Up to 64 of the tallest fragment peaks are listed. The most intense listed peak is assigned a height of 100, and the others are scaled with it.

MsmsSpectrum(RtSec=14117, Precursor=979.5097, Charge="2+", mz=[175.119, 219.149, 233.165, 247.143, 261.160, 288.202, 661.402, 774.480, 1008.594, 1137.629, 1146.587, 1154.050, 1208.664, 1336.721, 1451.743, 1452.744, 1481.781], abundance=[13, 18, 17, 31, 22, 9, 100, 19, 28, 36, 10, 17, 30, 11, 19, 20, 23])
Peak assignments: y1 175.119 | y2 288.202 | y5 661.402 | y6 774.480 | y8 1008.594 | y9 1137.629 | y10 1208.664 | y11 1336.721 | y12 1451.743 | b2 247.143 | a2 219.149 | internal FI-CO 233.165 | internal FI 261.160 | y12 isotope 1452.744
Putative IDs:
- VFIM(ox)DQAESFLPLYLR, secure, 99%
Monoisotopic mass: 1957.0019 Da | Intensity explained: 88% | Observed mass: 1957.005 Da

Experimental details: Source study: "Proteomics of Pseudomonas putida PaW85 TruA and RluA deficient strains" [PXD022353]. The sample was sourced from Pseudomonas putida KT2440. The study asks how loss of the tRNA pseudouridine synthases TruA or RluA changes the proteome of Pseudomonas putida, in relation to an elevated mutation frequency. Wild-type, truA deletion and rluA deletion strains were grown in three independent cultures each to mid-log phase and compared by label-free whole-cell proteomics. The proteins underwent trypsin digestion. The data come from LTQ Orbitrap XL.